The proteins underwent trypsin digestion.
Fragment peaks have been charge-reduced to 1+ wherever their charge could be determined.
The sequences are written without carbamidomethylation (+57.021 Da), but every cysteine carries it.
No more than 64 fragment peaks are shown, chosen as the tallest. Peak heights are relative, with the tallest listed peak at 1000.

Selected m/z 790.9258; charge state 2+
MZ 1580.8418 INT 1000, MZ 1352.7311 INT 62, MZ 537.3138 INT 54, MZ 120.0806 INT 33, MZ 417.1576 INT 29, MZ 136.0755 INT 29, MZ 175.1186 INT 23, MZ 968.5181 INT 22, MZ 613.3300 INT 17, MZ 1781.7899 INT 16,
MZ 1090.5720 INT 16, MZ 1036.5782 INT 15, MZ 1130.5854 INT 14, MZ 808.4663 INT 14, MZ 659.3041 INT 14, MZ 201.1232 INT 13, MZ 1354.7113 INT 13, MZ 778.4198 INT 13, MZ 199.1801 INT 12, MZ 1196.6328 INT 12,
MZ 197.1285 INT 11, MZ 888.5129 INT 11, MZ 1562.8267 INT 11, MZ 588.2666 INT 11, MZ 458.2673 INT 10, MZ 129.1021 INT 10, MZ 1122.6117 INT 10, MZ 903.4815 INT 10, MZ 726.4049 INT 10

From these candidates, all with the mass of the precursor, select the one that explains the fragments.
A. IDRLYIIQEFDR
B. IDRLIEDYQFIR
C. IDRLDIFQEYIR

Option C, IDRLDIFQEYIR. Compare the matched b and y ions: 3 for A, 4 for B and 6 for C.

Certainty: almost certain
Identified fragments: 175.1186 [y1], 968.5181 [y7], 1196.6328 [y9], 1352.7311 [y10], 613.3300 [b5], 1130.5854 [b9], 201.1232 [a2], 1580.8418 [parent], 120.0806 [F immonium], 136.0755 [Y immonium]